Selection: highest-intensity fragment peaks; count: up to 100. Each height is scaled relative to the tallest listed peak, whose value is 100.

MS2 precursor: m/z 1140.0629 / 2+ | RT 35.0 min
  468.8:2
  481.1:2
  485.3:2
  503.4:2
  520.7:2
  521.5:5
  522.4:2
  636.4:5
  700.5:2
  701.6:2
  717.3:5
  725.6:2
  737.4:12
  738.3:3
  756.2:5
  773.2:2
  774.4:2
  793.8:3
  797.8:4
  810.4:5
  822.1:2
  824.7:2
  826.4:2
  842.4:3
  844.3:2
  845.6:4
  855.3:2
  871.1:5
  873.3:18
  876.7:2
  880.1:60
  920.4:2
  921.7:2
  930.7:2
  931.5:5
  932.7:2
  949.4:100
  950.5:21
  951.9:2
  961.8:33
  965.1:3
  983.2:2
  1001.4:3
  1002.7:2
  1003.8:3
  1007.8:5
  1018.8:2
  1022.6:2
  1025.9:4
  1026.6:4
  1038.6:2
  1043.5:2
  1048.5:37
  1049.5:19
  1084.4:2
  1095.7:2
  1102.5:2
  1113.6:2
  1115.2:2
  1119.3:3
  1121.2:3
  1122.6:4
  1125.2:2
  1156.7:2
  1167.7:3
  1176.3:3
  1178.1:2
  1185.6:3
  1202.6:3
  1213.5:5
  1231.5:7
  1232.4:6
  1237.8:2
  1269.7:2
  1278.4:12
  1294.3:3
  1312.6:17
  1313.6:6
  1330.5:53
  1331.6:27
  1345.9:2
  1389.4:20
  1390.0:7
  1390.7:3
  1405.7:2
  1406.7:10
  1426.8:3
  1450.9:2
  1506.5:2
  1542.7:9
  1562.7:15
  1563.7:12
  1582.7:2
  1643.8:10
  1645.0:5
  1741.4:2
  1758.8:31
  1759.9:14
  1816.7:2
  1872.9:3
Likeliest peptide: EVEYPVGVQTEVPDTN[Deamidated]GGLFK
ID confidence: favoured
Observed mass: 2278.111 Da
Peak labels: 949.4 y9 | 880.1 y17^2 | 1330.5 b12 | 1048.5 y10 | 961.8 y18^2 | 1758.8 y17 or b16 | 1331.6 b12 iso1 | 950.5 y9 iso1 | 1049.5 y10 iso1 | 873.3 b8 | 1312.6 b12-H2O | 1562.7 y15 | 1278.4 y12 | 737.4 y7 | 1563.7 y15 iso1 | 1406.7 y13 | 1643.8 b15 | 1542.7 b14 | 1231.5 b11 | 1232.4 b11 iso1 | 1213.5 b11-H2O | 636.4 y6 | 717.3 b6 | 931.5 y9-H2O | 756.2 b7-H2O | 1025.9 y19^2 | 1001.4 b9 | 1872.9 b18 | 738.3 y7 iso1 | 932.7 y9-H2O iso1 | 774.4 b7 | 1084.4 b10-H2O | 1102.5 b10

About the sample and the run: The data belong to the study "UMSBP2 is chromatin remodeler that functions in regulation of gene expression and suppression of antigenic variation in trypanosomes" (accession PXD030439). Derived from Trypanosoma brucei. Sample details: material: cell lysate; treatment: affinity pull-down with TbUMSBP2 bait; extract: high-salt eluate, SDS-PAGE gel band, tryptic digest. Proteins were proteolysed with trypsin. These are CID spectra acquired on LTQ Orbitrap. MS2 resolution: low (0.5 m/z tolerance).